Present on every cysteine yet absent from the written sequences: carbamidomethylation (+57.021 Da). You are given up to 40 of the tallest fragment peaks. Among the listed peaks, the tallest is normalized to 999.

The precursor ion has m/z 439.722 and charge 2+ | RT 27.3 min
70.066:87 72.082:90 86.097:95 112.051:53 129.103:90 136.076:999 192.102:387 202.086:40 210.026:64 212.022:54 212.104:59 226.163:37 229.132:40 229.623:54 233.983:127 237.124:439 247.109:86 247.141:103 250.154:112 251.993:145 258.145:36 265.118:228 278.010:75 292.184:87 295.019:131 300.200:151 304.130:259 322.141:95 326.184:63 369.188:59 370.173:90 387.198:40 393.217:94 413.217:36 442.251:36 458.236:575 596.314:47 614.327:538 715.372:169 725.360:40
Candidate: TYGVDPAR
Estimated probability: 75%
Observed mass: 877.429 Da
Peak identities: 70.066 is imm(P), 72.082 is imm(V), 136.076 is imm(Y), 229.132 is y2-NH3, 229.623 is y4++, 237.124 is a2, 247.109 is b2-H2O, 265.118 is b2, 304.130 is b3-H2O, 322.141 is b3, 326.184 is y3-NH3, 458.236 is y4, 596.314 is y6-H2O, 614.327 is y6

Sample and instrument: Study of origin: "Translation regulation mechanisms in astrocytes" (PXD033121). Organism of origin: Mus musculus. Cleavage enzyme: trypsin. Spectra from Q Exactive HF, fragmentation method HCD.